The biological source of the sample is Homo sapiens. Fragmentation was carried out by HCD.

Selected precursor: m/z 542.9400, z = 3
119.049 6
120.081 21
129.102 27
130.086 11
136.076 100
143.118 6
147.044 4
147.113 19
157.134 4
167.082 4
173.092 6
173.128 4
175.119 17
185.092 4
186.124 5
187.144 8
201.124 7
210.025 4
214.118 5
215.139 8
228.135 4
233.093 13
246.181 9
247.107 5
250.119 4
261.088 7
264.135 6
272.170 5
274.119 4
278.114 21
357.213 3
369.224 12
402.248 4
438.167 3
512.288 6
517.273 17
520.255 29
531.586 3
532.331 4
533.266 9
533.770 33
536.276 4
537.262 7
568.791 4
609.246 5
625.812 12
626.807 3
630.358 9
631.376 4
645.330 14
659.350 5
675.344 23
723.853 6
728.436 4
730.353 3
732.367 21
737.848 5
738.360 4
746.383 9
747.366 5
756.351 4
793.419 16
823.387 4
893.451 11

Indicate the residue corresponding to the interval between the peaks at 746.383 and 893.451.
Spacing 147.068 -> phenylalanine (F), residue mass 147.068.

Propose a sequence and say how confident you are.
YNVNDKFSFHEVK (confidence 0.90)

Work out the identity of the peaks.
F immonium 120.081
y1-H2O 129.102
y1-NH3 130.086
Y immonium 136.076
y1 147.113
NV-CO internal 186.124
NV internal 214.118
y2 246.181
a2 250.119
b2-NH3 261.088
b2 278.114
y3-H2O 357.213
p-NH3+++ 537.262
y9++ 568.791
y10++ 625.812
y5 659.350
y11++ 675.344
y12-NH3++ 723.853
y12++ 732.367
y6 746.383
y7 893.451

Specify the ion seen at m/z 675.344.
That peak, m/z 675.344, is y11++: the last 11 residues (VNDKFSFHEVK), charge 2+.

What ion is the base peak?
Ion: Y immonium. m/z: 136.076. Corresponds to the immonium ion of tyrosine.

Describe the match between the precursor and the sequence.
The calculated m/z comes out at 542.9352, for an error of +8.8 ppm.